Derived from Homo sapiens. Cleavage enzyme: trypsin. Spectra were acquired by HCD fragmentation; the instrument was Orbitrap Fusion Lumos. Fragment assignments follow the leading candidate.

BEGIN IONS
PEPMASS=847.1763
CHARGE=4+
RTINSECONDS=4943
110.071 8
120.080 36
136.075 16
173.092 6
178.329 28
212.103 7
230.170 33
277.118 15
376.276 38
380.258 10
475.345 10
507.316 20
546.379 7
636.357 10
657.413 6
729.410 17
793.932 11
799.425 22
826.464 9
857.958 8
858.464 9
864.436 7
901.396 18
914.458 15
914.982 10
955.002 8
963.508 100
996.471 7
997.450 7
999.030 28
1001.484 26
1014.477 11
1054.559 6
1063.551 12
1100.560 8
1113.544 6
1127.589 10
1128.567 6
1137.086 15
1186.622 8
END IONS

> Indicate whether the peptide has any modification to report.
Yes, it bears a TMT 6/10/11-plex tag on K19 and a TMT 6/10/11-plex tag on K26.

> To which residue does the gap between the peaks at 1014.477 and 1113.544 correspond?
The gap is 99.067, which matches valine (V), residue mass 99.068.

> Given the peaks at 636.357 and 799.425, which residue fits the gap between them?
Gap 163.068: tyrosine (Y), residue mass 163.063.

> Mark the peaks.
y1 +K(tmt) = 376.276, y2 +M = 507.316, y3 +E = 636.357, y4 +Y = 799.425, y5 +D = 914.458, y6 +S = 1001.484, y7 +V = 1100.560, y8^2+ +K(tmt) = 729.410, y9^2+ +E = 793.932, y10^2+ +Q = 857.958, y11^2+ +N = 914.982, y12^2+ +P = 963.508, y13^2+ +A = 999.030, y14^2+ +E = 1063.551, y15^2+ +F = 1137.086, y16^2+ +V = 1186.622, b9 = 901.396, b10 +L = 1014.477, b11 +V = 1113.544, y12-NH3^2+ = 955.002, y15-NH3^2+ = 1128.567, b10-H2O = 996.471, b10-NH3 = 997.450, a2 = 173.092, int PN = 212.103, int FE = 277.118, int PNQEK(tmt) = 826.464, imm. F = 120.080, imm. Y = 136.075, whole tag = 230.170, y10^2+ M+1 = 858.464

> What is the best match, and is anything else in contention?
#1 AEDNADTLALVFEAPNQEK(tmt)VSDYEMK(tmt) [0.99]

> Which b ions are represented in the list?
b9, b10 and b11.

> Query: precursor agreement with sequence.
Referenced to the computed m/z of 847.1773, the error is -1.2 ppm.